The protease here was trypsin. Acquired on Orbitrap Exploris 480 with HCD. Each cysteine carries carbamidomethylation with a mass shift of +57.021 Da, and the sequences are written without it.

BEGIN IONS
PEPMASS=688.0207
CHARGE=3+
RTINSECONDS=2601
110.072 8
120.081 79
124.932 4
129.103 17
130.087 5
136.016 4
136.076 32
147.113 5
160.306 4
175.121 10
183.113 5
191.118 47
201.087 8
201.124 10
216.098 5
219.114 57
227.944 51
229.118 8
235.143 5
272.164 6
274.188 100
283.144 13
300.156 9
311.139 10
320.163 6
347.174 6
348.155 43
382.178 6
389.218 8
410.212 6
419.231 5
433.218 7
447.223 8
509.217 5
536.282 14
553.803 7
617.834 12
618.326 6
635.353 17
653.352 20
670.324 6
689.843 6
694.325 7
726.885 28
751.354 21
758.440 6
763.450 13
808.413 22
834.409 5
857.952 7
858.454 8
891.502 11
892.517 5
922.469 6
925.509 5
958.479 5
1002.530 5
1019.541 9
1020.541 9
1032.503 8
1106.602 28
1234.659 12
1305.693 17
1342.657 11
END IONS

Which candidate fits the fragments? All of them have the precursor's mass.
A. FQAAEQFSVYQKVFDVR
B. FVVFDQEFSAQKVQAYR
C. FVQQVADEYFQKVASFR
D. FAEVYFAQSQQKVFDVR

The answer is D. Per candidate, the matched b and y ions number 9 for A, 2 for B, 1 for C and 20 for D.

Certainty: confident, 99%
Identified fragments:
- 175.12: y1
- 274.19: y2
- 389.22: y3
- 536.28: y4
- 635.35: y5
- 763.45: y6
- 891.50: y7
- 1106.60: y9
- 553.80: y9++
- 1234.66: y10
- 617.83: y10++
- 1305.69: y11
- 653.35: y11++
- 726.89: y12++
- 808.41: y13++
- 857.95: y14++
- 922.47: y15++
- 219.11: b2
- 348.16: b3
- 447.22: b4
- 618.33: y5-NH3
- 1002.53: y8-NH3
- 191.12: a2
- 320.16: a3
- 419.23: a4
- 201.09: internal AE
- 201.12: internal EV-CO
- 216.10: internal QS
- 229.12: internal EV
- 283.14: internal YF-CO
- 300.16: internal AEV
- 311.14: internal YF
- 347.17: internal FAQ
- 382.18: internal YFA
- 410.21: internal VYF
- 120.08: imm(F)
- 136.08: imm(Y)
- 858.45: y14++ 13C